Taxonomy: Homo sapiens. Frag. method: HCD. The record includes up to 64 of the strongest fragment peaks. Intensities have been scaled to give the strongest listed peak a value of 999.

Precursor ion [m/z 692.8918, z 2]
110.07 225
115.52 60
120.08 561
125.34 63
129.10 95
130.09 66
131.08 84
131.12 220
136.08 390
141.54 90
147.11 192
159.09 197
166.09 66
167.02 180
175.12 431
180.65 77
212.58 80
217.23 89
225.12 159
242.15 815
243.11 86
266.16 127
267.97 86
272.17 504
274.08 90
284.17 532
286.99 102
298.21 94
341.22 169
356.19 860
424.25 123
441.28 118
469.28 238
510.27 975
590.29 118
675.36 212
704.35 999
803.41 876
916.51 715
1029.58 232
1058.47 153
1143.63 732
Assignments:
y(1)	147.11
y(2)	284.17
y(4)	510.27
y(6)	704.35
y(7)	803.41
y(8)	916.51
y(9)	1029.58
y(10)	1143.63
b(2)	242.15
b(3)	356.19
b(4)	469.28
y(1)-H2O	129.10
y(1)-NH3	130.09
y(2)-H2O	266.16
b(2)-NH3	225.12
a(4)	441.28
int QN	243.11
int NLL	341.22
imm. H	110.07
Peptide candidates: {"LQNLLVGHPEHK": "99%"}
Modifications: none; Chemical formula: C62H101N19O17; Monoisotopic mass: 1383.7623 Da; Precursor mass error: +4.9 ppm; Intensity explained: 67%; Bonds covered: 8 of 11; From protein: Hsp70-binding protein 1 (HSPBP1, Q9NZL4); Residues: 254-265; Taxon: Homo sapiens